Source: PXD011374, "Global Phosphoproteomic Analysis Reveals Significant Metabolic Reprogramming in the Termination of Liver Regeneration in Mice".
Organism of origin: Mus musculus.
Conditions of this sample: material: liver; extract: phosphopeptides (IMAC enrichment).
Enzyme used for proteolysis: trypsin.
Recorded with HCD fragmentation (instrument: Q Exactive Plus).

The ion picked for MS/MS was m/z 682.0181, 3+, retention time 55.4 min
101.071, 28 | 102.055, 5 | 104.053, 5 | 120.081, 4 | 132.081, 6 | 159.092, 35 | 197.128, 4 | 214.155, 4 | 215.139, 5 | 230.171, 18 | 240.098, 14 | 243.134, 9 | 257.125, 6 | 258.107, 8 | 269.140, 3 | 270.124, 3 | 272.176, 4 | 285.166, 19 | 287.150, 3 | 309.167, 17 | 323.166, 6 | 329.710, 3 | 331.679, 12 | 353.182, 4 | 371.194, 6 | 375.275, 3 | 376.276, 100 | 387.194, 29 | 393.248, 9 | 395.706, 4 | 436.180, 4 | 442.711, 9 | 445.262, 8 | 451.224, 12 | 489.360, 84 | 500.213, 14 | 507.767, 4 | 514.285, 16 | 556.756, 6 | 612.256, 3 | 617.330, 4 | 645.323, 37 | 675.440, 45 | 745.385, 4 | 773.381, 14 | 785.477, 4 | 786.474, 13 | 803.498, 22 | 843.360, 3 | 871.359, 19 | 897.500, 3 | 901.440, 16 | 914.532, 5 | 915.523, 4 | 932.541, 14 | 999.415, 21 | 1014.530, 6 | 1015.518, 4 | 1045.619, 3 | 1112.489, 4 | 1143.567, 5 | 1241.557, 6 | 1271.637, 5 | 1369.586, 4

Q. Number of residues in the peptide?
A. A total of 12 residues.

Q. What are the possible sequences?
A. [TMT6plex]-TNS[Phospho]MQQLEQWIK[TMT6plex] 95%

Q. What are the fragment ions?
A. 376.276 (y1); 489.360 (y2); 675.440 (y3); 645.323 (b4-H3PO4); 159.092 (W immonium); 101.071 (Q immonium); 803.498 (y4); 999.415 (b6); 871.359 (b5); 230.171 (intact tag); 514.285 (b3-H3PO4); 901.440 (b6-H3PO4); 773.381 (b5-H3PO4); 932.541 (y5); 240.098 (int EQ-H2O); 786.474 (y4-NH3); 243.134 (int LE); 445.262 (b2); 258.107 (int EQ); 257.125 (int QQ); 371.194 (int QLE); 1014.530 (b7-H3PO4); 1143.567 (b8-H3PO4); 104.053 (M immonium); 102.055 (E immonium); 215.139 (int LE-CO); 914.532 (y5-H2O); 1271.637 (b9-H3PO4); 353.182 (int QLE-H2O); 915.523 (y5-NH3); 843.360 (a5); 1045.619 (y6); 612.256 (b3); 329.710 (y3-NH3^2+)

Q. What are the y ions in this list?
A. y1, y2, y3, y4, y5 and y6.

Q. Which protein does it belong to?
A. Pleckstrin homology domain containing, family A member 5 (Plekha5, E9Q6H8), residues 415 to 426.

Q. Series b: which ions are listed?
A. b2, b3, b5 and b6.

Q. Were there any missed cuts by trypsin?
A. None present.